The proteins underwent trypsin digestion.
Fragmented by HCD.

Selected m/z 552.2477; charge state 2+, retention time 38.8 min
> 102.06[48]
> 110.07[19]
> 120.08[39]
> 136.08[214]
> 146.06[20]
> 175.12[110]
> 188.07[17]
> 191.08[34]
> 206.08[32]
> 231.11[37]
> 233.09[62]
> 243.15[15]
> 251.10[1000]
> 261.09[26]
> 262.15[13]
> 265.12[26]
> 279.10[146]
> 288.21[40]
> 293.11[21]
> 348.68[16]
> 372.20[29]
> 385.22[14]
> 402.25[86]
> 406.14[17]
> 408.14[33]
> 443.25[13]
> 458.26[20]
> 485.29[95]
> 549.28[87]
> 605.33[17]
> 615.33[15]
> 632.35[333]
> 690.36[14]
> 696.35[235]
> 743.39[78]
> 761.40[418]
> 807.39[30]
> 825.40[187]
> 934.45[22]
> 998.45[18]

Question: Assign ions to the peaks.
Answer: 175.12: y1 +R, 288.21: y2 +I, 402.25: y3 +N, 549.28: y4 +M[Oxidation], 696.35: y5 +F, 348.68: y5++, 825.40: y6 +E, 279.10: b2 +DY, 408.14: b3 +E, 385.22: y3-NH3, 485.29: y4-CH4SO, 632.35: y5-CH4SO, 761.40: y6-CH4SO, 807.39: y6-H2O, 261.09: b2-H2O, 251.10: a2, 265.12: YE-CO internal, 293.11: YE internal, 102.06: imm E, 120.08: imm F, 136.08: imm Y

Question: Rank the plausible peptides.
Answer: DYEFM[Oxidation]NIR
Reliability: confident, 99%

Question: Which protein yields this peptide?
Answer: Cytochrome c oxidase subunit 13, mitochondrial (COX13, P32799), residues 95 to 102.

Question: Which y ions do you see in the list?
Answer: y1, y2, y3, y4, y5 and y6.

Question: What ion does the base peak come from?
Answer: mz=251.10; ion=a2; description=the first 2 residues (DY), charge 1+, minus CO